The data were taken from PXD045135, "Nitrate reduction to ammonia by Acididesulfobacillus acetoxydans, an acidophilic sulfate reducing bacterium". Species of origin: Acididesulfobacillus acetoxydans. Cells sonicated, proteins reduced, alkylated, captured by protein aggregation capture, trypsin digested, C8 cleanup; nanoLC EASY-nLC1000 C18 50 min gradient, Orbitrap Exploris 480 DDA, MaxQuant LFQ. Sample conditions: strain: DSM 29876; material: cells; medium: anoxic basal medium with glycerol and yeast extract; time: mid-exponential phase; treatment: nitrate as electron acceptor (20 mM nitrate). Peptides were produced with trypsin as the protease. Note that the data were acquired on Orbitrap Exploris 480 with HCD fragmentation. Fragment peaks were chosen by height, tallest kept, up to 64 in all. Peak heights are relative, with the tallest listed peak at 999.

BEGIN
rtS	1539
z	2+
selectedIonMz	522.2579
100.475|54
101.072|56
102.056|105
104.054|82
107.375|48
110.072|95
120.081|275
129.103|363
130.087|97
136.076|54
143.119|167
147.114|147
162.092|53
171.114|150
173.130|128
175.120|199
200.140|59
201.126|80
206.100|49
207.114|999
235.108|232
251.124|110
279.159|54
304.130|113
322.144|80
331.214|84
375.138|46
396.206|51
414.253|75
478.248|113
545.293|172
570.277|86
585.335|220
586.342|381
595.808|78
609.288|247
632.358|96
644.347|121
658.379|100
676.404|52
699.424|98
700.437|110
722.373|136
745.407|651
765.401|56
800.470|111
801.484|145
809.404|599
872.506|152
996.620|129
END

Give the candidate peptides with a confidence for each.
SFSLMM[Oxidation]GVR (confidence 95%)

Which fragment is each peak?
104.054	Imm-M
120.081	Imm-F
173.130	int. SL-28
175.120	y1
201.126	int. SL
207.114	a2
235.108	b2
304.130	b3-18
322.144	b3
331.214	y3
396.206	y7-18^2+
478.248	y4
545.293	y5-64
609.288	y5
658.379	y6-64
722.373	y6
745.407	y7-64
809.404	y7